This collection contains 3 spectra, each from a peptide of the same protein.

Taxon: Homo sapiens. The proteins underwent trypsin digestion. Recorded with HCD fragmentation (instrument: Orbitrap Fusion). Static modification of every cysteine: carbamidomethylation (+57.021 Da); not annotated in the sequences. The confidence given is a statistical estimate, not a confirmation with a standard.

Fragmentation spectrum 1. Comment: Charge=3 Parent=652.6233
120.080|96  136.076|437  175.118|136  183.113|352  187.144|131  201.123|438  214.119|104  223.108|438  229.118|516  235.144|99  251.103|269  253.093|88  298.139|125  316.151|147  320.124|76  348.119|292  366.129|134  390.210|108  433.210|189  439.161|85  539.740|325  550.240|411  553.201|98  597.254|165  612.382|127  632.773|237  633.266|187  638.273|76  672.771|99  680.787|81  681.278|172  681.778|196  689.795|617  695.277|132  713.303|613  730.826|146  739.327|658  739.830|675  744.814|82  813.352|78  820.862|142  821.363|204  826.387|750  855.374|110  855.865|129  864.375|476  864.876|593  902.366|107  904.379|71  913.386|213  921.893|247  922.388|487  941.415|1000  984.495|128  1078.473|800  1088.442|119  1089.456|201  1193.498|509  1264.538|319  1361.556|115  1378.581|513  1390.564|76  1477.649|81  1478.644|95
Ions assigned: 175.118 is y1+ +R | 390.210 is y3+ +NT | 550.240 is y4+ +C | 713.303 is y5+ +Y | 826.387 is y6+ +L | 941.415 is y7+ +D | 1078.473 is y8+ +H | 539.740 is y8++ | 1193.498 is y9+ +D | 597.254 is y9++ | 1264.538 is y10+ +A | 632.773 is y10++ | 1378.581 is y11+ +N | 689.795 is y11++ | 1477.649 is y12+ +V | 739.327 is y12++ | 820.862 is y13++ +Y | 864.375 is y14++ +S | 921.893 is y15++ +D | 229.118 is b2+ +LD | 316.151 is b3+ +S | 1361.556 is y11-NH3+ | 680.787 is y11-H2O++ | 681.278 is y11-NH3++ | 855.374 is y14-H2O++ | 855.865 is y14-NH3++ | 298.139 is b3-H2O+ | 201.123 is a2+ | 214.119 is int(VN) | 223.108 is int(SY-CO) | 251.103 is int(SY) | 253.093 is int(DH) | 348.119 is int(DSY-H2O) | 366.129 is int(DSY) | 439.161 is int(ADHD) | 136.076 is Imm-Y | 681.778 is y11-NH3++ iso1 | 739.830 is y12++ iso1 | 821.363 is y13++ iso1 | 864.876 is y14++ iso1 | 922.388 is y15++ iso1 | 1478.644 is y12+ iso1
Top candidate: LDSYVNADHDLYCNTR
Certainty: 99%

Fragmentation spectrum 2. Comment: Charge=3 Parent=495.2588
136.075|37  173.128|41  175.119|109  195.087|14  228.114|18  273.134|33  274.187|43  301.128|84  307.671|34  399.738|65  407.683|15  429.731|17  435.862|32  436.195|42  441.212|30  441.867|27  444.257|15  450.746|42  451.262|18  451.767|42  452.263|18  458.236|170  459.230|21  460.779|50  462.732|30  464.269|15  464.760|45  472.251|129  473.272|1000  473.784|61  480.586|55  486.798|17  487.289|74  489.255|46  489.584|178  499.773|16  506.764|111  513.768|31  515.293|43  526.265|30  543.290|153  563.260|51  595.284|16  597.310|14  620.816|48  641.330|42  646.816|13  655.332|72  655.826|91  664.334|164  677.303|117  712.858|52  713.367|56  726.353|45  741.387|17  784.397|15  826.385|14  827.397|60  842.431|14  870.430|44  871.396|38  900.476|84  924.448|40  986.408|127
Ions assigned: 175.119 is y1+ +R | 458.236 is y4+ +PGE | 307.671 is y5++ +R | 506.764 is y9++ | 620.816 is y11++ +VE | 664.334 is y12++ +S | 472.251 is b4+ | 543.290 is b5+ +A | 741.387 is b7+ +PT | 870.430 is b8+ +E | 513.768 is b9++ +R | 655.332 is b12++ +PGE | 441.212 is y4-NH3+ | 597.310 is y5-NH3+ | 726.353 is y6-NH3+ | 827.397 is y7-NH3+ | 924.448 is y8-NH3+ | 462.732 is y8-NH3++ | 655.826 is y12-NH3++ | 228.114 is b4-NH3++ | 526.265 is b5-NH3+ | 646.816 is b12-NH3++ | 444.257 is a4+ | 515.293 is a5+ | 842.431 is a8+ | 489.255 is parent-H2O+++ | 489.584 is parent-NH3+++
Top candidate: RSVEAPTERPGER
Certainty: 99%

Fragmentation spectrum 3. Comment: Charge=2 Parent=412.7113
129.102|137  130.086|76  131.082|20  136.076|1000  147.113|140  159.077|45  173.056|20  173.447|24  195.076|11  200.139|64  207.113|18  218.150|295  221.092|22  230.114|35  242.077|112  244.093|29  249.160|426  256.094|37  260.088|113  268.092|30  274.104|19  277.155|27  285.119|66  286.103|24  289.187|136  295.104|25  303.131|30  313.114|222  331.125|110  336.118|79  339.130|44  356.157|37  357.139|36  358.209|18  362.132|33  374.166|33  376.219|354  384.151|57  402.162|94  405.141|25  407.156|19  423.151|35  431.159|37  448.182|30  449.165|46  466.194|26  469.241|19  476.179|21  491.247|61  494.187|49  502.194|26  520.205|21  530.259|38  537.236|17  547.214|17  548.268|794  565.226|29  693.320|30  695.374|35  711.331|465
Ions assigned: 147.113 is y1+ +K | 218.150 is y2+ +A | 289.187 is y3+ +A | 376.219 is y4+ +S | 491.247 is y5+ +D | 548.268 is y6+ +G | 711.331 is y7+ +Y | 277.155 is b2+ +LY | 129.102 is y1-H2O+ | 130.086 is y1-NH3+ | 200.139 is y2-H2O+ | 358.209 is y4-H2O+ | 530.259 is y6-H2O+ | 693.320 is y7-H2O+ | 249.160 is a2+ | 131.082 is int(SA-CO) | 159.077 is int(SA) | 173.056 is int(GD) | 221.092 is int(YG) | 230.114 is int(SAA) | 242.077 is int(GDS-H2O) | 256.094 is int(DSA-H2O) | 260.088 is int(GDS) | 274.104 is int(DSA) | 331.125 is int(GDSA) | 336.118 is int(YGD) | 423.151 is int(YGDS) | 136.076 is Imm-Y
Top candidate: LYGDSAAK
Certainty: 99%

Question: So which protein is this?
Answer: Gem-associated protein 8 (GEMIN8, Q9NWZ8).

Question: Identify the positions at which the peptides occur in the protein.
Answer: LDSYVNADHDLYCNTR (168-183), RSVEAPTERPGER (184-196), LYGDSAAK (204-211).

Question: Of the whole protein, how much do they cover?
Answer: They account for 37 of the protein's 242 residues (15%).